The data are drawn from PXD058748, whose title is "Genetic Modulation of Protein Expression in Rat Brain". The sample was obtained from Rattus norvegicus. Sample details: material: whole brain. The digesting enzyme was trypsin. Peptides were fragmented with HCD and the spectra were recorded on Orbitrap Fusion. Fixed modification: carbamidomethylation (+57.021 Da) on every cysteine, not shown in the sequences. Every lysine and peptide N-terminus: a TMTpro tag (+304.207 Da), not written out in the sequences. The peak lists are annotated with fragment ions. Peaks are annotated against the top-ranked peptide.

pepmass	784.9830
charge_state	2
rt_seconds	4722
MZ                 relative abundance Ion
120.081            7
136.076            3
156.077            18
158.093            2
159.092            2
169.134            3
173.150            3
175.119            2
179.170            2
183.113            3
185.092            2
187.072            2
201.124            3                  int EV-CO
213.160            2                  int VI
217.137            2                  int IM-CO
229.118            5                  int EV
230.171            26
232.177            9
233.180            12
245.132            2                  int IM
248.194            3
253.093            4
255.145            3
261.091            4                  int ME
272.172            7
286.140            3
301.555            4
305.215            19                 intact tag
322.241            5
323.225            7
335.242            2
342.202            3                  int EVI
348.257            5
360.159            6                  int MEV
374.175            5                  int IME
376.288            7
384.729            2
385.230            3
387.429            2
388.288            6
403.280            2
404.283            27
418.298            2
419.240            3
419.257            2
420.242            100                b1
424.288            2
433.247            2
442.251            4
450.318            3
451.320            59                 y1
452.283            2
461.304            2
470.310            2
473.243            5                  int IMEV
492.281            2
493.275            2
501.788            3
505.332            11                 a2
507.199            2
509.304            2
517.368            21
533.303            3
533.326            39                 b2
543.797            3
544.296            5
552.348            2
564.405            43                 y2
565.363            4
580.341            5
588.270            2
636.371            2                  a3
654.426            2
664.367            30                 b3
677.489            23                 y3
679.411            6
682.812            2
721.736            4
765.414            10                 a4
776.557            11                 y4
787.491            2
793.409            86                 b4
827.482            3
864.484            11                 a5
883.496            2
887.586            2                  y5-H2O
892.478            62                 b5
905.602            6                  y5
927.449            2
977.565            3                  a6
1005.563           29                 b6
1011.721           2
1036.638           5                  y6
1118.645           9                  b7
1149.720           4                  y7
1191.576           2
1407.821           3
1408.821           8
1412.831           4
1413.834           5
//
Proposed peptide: DIMEVILK
Posterior probability: 99%
Competing matches: none
Chemical formula: C59[13C]14H127N11[15N]4O19S
Explained intensity: 66%
Cleavages seen: 7 of 7
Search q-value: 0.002
From protein: L-2-hydroxyglutarate dehydrogenase, mitochondrial (L2hgdh, D3ZVS2)
Position in protein: 347-354
Species: Rattus norvegicus
Measured neutral mass: 1567.951 Da
Stretches of unproven order: none